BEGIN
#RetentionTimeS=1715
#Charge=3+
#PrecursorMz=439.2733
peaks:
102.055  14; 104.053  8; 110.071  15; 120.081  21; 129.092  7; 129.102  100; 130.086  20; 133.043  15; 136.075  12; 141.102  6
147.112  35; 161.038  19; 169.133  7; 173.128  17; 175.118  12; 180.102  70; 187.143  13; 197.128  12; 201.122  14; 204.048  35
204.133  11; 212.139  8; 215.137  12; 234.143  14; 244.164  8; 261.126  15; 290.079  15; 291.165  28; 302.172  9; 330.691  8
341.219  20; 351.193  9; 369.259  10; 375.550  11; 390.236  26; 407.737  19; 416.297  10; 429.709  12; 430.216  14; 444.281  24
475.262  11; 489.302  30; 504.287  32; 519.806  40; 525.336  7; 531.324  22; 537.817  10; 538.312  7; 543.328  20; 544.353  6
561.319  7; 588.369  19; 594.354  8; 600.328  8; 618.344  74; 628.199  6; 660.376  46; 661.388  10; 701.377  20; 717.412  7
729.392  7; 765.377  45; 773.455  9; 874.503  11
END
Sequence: KITVTLGVNSRK (0.99)
PTMs: none | Chemical formula: C57H106N18O17 | Calculated mass: 1314.7983 Da | Precursor error: -0.2 ppm | Cleavages seen: 7 of 11 | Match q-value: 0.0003 | Protein: Serine protease FAM111A (Fam111a, Q9D2L9) | Location: 74-85 | Protein's organism: Mus musculus | Observed mass: 1314.798 Da | Residues whose order the peaks leave open: T3-V4, G7-V8, N9-R11
Marked peaks:
| m/z | ion |
|---|---|
| 129.102 | y1-H2O |
| 130.086 | y1-NH3 |
| 147.112 | y1 |
| 330.691 | y6++ |
| 504.287 | y4 |
| 525.336 | b5-H2O |
| 537.817 | y10++ |
| 594.354 | y11++ |
| 660.376 | y6 |
| 773.455 | y7 |
| 874.503 | y8 |
Probably mixed in: GCEVVVSGK, 2+, precursor 439.23. Ions: b2 161.038, y2 204.133, b3 290.079, y3 291.165, y4 390.236, y5 489.302, y6 588.369, y7 717.412

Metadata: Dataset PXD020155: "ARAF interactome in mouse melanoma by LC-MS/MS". Source organism: Mus musculus. Recorded for this sample: strain: NRAS-mutated mouse melanoma cells; material: cultured melanoma cells; medium: HAM F-12 with 10% fetal bovine serum; extract: anti-ARAF immunoprecipitation, on-bead tryptic digest. Digestion protease: trypsin. MS instrument: Q Exactive HF-X | fragmentation: HCD.